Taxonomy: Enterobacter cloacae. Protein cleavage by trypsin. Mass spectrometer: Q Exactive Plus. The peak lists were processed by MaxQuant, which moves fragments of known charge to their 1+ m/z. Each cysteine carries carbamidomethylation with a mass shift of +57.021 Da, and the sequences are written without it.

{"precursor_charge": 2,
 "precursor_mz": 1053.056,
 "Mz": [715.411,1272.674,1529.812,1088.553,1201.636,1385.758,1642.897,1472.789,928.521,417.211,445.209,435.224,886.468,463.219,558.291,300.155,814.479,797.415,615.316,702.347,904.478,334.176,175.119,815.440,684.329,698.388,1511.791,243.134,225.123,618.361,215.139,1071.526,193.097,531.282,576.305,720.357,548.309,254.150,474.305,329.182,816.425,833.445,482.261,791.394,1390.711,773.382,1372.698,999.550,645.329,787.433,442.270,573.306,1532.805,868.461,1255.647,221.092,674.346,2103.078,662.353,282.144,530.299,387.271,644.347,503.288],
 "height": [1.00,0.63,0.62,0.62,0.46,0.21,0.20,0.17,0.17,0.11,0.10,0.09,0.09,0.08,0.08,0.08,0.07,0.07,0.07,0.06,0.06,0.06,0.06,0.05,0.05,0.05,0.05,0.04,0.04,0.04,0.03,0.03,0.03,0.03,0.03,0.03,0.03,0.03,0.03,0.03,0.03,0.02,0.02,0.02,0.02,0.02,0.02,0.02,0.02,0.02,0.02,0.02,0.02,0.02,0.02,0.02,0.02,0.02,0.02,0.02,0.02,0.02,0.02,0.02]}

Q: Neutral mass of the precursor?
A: The expression (m/z − 1.00728) × 2 evaluates to 2104.097 Da.

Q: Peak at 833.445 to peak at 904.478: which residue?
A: The gap comes to 71.033. The residue that fits is alanine (A), residue mass 71.037.

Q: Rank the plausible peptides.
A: ELGYLGSLAICNVPGSSLVR
Match probability: 99%
Could also be: none in contention

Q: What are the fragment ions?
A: {"715.411": "y7", "1272.674": "y12", "1529.812": "y15", "1088.553": "y10", "1201.636": "y11", "1385.758": "y13", "1642.897": "y16", "1472.789": "y14", "928.521": "y9", "445.209": "b4-H2O", "435.224": "a4", "886.468": "b9-H2O", "463.219": "b4", "558.291": "b5-H2O", "300.155": "b3", "814.479": "y8", "615.316": "b6-H2O", "702.347": "b7-H2O", "904.478": "b9", "334.176": "int(LGY)", "175.119": "y1", "698.388": "y7-NH3", "1511.791": "y15-H2O", "243.134": "b2", "225.123": "b2-H2O", "618.361": "y6", "215.139": "a2", "1071.526": "y10-NH3", "193.097": "int(GY-CO)", "576.305": "b5", "720.357": "b7", "548.309": "a5", "254.150": "int(VPG)", "474.305": "y4", "329.182": "int(GSLA)", "833.445": "b8", "1390.711": "b13", "1372.698": "b13-H2O", "999.550": "b10-H2O", "1255.647": "y12-NH3", "221.092": "int(GY)", "282.144": "b3-H2O", "387.271": "y3"}